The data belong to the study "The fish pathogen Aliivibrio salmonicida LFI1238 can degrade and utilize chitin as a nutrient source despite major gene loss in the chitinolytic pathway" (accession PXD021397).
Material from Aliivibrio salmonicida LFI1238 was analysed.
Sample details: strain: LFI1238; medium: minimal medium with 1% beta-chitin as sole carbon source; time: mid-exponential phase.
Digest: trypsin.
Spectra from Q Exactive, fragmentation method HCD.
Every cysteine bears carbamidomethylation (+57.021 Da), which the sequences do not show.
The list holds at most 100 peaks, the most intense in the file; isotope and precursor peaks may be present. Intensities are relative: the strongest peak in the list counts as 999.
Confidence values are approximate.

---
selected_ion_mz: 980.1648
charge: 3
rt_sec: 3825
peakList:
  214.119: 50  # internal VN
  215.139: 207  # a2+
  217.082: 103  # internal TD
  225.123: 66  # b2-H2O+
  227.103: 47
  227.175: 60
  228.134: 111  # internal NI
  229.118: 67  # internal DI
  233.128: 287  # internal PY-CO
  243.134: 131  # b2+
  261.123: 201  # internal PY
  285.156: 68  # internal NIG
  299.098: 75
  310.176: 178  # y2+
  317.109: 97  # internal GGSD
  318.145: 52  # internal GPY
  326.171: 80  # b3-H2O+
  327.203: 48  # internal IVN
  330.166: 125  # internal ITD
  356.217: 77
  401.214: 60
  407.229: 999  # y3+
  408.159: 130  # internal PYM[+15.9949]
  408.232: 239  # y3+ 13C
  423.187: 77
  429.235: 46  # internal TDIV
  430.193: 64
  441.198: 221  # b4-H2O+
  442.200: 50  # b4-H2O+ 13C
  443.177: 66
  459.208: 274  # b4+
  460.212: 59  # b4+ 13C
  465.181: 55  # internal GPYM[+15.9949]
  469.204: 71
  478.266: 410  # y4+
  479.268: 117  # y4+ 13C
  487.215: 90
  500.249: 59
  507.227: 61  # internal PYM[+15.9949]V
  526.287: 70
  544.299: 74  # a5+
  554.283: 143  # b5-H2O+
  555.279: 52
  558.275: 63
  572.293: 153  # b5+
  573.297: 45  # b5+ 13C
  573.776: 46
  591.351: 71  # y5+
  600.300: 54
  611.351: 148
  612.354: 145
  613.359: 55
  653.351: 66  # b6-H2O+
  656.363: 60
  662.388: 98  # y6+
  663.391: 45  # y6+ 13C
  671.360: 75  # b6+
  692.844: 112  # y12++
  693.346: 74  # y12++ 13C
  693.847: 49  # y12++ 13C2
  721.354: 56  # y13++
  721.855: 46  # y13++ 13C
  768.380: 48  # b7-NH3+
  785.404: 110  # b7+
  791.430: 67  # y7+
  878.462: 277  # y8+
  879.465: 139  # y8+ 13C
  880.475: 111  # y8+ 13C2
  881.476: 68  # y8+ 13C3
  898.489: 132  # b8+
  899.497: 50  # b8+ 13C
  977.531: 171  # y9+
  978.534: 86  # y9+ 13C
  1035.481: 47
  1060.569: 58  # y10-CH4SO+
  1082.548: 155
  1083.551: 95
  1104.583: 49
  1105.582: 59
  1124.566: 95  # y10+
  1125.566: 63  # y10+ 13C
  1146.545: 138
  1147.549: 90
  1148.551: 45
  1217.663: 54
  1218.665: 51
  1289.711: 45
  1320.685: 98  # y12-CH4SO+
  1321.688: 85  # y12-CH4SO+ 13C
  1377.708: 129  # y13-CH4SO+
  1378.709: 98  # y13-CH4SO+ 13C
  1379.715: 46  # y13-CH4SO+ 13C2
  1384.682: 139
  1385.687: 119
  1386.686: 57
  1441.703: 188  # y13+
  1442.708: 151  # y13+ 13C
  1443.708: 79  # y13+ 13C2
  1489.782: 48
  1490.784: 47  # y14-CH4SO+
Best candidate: EITDIVNIGIGGSDLGPYM[+15.9949]VSEALAPYK [secure, 99%]
Modified residues: oxidation on M19
Chemical formula: C131H208N30O44S
Error: +1.5 ppm
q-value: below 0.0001
Protein: Glucose-6-phosphate isomerase (pgi, B6ELK8)
Position in protein: 147-174
Observed mass: 2937.473 Da